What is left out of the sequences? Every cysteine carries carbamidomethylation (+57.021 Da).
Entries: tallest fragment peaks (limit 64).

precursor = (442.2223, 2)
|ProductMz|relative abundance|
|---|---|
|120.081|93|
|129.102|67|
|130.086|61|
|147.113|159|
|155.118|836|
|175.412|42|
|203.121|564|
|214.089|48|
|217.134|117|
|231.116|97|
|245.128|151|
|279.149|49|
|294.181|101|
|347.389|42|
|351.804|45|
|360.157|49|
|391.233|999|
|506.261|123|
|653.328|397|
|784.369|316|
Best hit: VMFDPFK
Conf.: 0.99
Other possibilities: none
Mods: none
Formula: C43H62N8O10S
Theoretical neutral mass: 882.4310 Da
Mass error: -1.0 ppm
Matched intensity: 76%
Protein: Transcription initiation factor TFIID subunit 5 (LOC113506436, A0A7E5WY38)
Location: 402-408
Taxon: Trichoplusia ni
Measured neutral mass: 882.430 Da
Residues the ladder does not order: none
Peak labels: 120.081 imm. F, 129.102 y1-H2O, 130.086 y1-NH3, 147.113 y1, 203.121 a2, 217.134 internal PF-CO, 231.116 b2, 245.128 internal PF, 294.181 y2, 360.157 internal FDP, 391.233 y3, 506.261 y4, 653.328 y5, 784.369 y6

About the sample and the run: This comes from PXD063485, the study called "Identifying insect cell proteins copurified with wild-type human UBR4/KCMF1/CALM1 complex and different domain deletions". The sample was prepared from Trichoplusia ni. Proteolysis was carried out with trypsin. Instrument = Orbitrap Exploris 480; fragmentation = HCD.